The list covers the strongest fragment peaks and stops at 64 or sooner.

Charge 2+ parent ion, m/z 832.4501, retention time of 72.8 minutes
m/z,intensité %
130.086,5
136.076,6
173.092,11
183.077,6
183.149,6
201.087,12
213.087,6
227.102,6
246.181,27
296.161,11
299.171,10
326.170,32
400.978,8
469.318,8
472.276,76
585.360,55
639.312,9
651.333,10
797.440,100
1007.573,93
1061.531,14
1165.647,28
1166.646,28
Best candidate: EAIGQGTPIPDLPEVK [highly likely, 90%]
Theoretical neutral mass: 1662.8829 Da
Precursor mass error: +1.7 ppm
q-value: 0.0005
What each peak is: 246.181 y2 | 472.276 y4 | 585.360 y5 | 797.440 y7 | 1007.573 y9 | 1165.647 y11 | 201.087 b2 | 130.086 y1-NH3 | 183.077 b2-H2O | 296.161 b3-H2O | 639.312 b7-H2O | 1061.531 b11-H2O | 173.092 a2 | 213.087 internal PD | 227.102 internal PE | 299.171 internal IGQ | 326.170 internal IPD | 651.333 internal PDLPEV | 1166.646 y11 isotope

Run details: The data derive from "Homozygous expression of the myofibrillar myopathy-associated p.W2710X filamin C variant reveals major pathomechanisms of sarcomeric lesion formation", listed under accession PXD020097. The sample comes from Mus musculus. Experimental condition: material: soleus muscle fiber sarcoplasm, laser-microdissected; extract: tryptic digest. Digestion protease: trypsin. Spectra were acquired on Q Exactive.